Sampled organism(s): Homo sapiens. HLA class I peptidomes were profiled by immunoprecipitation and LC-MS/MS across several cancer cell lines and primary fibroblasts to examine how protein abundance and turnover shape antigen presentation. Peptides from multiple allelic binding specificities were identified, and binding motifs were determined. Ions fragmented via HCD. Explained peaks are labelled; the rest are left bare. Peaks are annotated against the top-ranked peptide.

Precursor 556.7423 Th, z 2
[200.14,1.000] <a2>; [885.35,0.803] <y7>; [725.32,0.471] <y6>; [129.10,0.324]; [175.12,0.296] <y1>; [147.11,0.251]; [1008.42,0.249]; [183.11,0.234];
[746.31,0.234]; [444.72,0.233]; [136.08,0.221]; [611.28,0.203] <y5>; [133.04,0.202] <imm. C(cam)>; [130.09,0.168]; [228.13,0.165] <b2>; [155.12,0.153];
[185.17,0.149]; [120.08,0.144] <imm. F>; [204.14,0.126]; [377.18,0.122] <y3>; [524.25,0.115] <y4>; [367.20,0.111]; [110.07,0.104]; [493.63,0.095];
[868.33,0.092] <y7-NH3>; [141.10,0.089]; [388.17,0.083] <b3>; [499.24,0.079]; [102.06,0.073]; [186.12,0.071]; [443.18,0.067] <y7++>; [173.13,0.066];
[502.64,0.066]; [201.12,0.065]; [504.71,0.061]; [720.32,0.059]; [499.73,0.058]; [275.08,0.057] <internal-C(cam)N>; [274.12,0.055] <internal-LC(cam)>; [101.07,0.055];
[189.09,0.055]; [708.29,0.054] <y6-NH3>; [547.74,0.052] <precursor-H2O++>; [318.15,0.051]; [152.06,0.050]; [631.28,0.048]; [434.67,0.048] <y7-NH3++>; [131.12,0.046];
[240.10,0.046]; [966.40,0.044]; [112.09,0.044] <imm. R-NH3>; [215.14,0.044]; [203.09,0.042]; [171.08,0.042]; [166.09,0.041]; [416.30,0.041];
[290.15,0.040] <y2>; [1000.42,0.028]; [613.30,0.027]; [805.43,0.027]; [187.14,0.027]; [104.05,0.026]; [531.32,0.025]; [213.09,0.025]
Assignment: NLC(cam)NSFSDR (0.99)
Elemental formula: C44H69N15O17S
Calculated mass: 1111.4717 Da
Error: -1.4 ppm
Share of listed intensity explained: 50%
Source protein: VWFA and cache domain-containing protein 1 (CACHD1, Q5VU97)
Residues: 888-896
Order not shown by the fragments: N1-L2